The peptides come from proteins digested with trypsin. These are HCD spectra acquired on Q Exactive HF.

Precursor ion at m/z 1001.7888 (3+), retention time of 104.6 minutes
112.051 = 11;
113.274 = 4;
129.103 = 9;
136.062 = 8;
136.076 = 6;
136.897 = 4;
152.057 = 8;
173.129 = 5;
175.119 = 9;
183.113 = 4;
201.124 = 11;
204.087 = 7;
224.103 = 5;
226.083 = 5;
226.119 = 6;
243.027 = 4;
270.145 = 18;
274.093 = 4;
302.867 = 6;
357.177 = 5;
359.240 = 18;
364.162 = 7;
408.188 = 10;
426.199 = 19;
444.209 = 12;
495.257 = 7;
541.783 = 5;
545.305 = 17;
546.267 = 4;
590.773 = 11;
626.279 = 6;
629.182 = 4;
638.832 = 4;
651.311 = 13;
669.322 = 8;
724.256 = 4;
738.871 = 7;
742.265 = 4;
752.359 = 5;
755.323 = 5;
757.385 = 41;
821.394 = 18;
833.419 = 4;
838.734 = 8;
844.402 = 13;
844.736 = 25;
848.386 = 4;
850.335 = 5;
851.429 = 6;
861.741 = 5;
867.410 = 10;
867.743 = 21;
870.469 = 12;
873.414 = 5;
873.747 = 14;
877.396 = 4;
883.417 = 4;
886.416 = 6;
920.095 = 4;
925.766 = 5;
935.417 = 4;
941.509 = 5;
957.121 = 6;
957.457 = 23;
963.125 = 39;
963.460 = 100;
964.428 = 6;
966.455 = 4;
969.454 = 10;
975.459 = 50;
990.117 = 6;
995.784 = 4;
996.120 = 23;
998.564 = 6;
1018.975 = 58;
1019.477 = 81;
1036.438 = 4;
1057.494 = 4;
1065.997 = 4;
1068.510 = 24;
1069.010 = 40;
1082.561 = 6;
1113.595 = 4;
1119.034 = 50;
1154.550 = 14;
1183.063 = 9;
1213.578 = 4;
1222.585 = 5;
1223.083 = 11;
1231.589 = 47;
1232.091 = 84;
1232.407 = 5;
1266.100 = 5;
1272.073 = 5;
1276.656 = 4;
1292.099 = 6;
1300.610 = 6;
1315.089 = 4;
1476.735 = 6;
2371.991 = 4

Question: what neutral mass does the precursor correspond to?
Taking the proton mass 1.00728 off the m/z and then multiplying by 3 gives 3002.345 Da.

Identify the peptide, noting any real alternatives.
LSSSS[+79.9663]PGATVSPSSSDAEYDKLPDADLAR (95%)

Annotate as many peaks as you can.
- 1232.091: y24(2+) M+1
- 1019.477: y19(2+) M+1
- 1018.975: y19(2+)
- 1119.034: y21(2+)
- 975.459: y18(2+)
- 1231.589: y24(2+)
- 757.385: y7
- 1069.010: y20(2+) M+1
- 1068.510: y20(2+)
- 996.120: p-17(3+)
- 270.145: b3-18
- 359.240: y3
- 545.305: y5
- 1154.550: y22(2+)
- 870.469: y8
- 444.209: b5-98
- 201.124: b2
- 1223.083: y24-17(2+)
- 1183.063: y23(2+)
- 175.119: y1
- 669.322: b8-98
- 738.871: y13(2+)
- 998.564: y9
- 136.076: immonium Y
- 1476.735: y13
- 226.119: internal-PGA
- 357.177: b4-18
- 1222.585: y24-18(2+)
- 1266.100: y25-98(2+)
- 850.335: b9-18
- 173.129: a2
- 966.455: y18-18(2+)
- 883.417: y16(2+)
- 1036.438: b11-18
- 1113.595: y10
- 183.113: b2-18
- 995.784: p-18(3+)
- 1315.089: y25(2+)
- 638.832: y11(2+)
- 1276.656: y11